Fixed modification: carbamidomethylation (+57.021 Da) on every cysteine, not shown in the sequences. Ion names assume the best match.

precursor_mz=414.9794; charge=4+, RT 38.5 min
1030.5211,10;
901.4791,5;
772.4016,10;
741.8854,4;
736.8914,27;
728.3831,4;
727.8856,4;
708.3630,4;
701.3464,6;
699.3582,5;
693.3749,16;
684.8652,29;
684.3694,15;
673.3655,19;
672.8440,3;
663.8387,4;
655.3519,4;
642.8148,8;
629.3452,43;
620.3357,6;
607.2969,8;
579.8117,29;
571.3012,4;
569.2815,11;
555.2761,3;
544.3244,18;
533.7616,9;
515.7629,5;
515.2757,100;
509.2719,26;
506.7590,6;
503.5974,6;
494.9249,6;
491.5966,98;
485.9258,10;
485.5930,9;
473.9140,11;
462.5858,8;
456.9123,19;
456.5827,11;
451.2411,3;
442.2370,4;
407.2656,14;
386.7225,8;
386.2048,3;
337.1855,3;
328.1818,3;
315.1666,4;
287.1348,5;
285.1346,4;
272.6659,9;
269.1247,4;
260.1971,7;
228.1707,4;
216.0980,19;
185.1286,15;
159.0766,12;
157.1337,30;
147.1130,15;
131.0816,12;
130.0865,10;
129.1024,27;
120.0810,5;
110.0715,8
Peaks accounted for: {"y13+++": 515.2757, "y12+++": 491.5966, "y10++": 629.3452, "a2": 157.1337, "y9++": 579.8117, "y11-NH3++": 684.8652, "y1-H2O": 129.1024, "y12++": 736.8914, "y5": 673.3655, "int. SQ": 216.0980, "y4": 544.3244, "y11++": 693.3749, "y11-H2O++": 684.3694, "y1": 147.1130, "b2": 185.1286, "y3": 407.2656, "int. AS": 159.0766, "int. AS-CO": 131.0816, "y1-NH3": 130.0865, "y8": 1030.5211, "y4++": 272.6659, "y11+++": 462.5858, "H immonium": 110.0715, "y6++": 386.7225, "y2": 260.1971, "y8-H2O++": 506.7590, "y10-H2O++": 620.3357, "int. ASQ": 287.1348, "b12++": 699.3582, "y7": 901.4791, "F immonium": 120.0810, "y8++": 515.7629, "int. ASQ-H2O": 269.1247, "int. VK": 228.1707, "int. HF": 285.1346, "y12-NH3++": 728.3831, "int. SQV": 315.1666, "y12-H2O++": 727.8856, "y5-H2O": 655.3519, "y9-NH3++": 571.3012, "y7-H2O++": 442.2370, "y5++": 337.1855, "int. ASQV": 386.2048, "y5-H2O++": 328.1818, "y7++": 451.2411}
Suggested sequence: LASQVKEEVEHFLK (0.99)
Precursor error: +0.1 ppm
Explained intensity: 80%
Backbone bonds with an ion: 13 of 13
Measured neutral mass: 1655.888 Da

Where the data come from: The sample: run type: standard. The method of fragmentation was HCD. The peptides are synthetic standards.